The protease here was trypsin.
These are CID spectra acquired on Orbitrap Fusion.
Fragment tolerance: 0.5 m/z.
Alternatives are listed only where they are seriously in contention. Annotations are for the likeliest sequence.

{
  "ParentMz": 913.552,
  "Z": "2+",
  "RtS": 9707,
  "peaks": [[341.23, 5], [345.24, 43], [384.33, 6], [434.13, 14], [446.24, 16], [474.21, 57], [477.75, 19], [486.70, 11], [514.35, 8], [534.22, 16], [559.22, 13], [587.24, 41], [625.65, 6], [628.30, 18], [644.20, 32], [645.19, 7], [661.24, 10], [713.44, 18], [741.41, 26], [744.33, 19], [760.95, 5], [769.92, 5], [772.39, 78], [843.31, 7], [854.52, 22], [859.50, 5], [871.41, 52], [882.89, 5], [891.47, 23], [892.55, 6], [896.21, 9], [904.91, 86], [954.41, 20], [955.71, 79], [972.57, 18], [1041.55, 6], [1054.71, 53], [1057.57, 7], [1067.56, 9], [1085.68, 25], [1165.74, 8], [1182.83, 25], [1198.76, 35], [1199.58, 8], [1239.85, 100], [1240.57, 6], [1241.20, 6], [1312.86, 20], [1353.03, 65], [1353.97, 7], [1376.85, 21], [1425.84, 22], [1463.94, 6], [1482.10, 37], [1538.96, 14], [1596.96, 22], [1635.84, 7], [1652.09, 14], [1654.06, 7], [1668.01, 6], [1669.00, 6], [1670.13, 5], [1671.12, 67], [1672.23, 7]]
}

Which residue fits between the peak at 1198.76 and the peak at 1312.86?
Peak-to-peak difference 114.10; matches asparagine (N), residue mass 114.04.

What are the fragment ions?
{"345.24": "b1", "384.33": "y3-NH3", "446.24": "a2", "474.21": "b2", "514.35": "y4", "559.22": "a3", "587.24": "b3", "628.30": "y5", "644.20": "b4", "645.19": "b4 M+1", "741.41": "y6", "744.33": "a5", "772.39": "b5", "854.52": "y7 or b6-NH3", "871.41": "b6", "904.91": "p-H2O²⁺", "954.41": "b7-H2O", "955.71": "y8", "972.57": "b7", "1054.71": "y9", "1057.57": "a8", "1067.56": "b8-H2O", "1085.68": "b8", "1165.74": "y10-NH3", "1182.83": "y10", "1198.76": "b9", "1199.58": "b9 M+1", "1239.85": "y11", "1312.86": "b10", "1353.03": "y12", "1353.97": "y12 M+1", "1425.84": "b11", "1463.94": "y13-H2O", "1482.10": "y13", "1538.96": "b12", "1652.09": "b13"}

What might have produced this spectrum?
[TMT6plex]-DELGQVTLINILLR
Confidence: 99%

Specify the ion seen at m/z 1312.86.
m/z 1312.86 is due to b10, that is, the first 10 residues (DELGQVTLIN), charge 1+.

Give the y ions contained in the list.
y4, y5, y6, y8, y9, y10, y11, y12 and y13.

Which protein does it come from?
26S proteasome non-ATPase regulatory subunit 3 (PAPYR_5327, A0ABQ8UKQ9), residues 250 to 263.

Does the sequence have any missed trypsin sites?
No, none.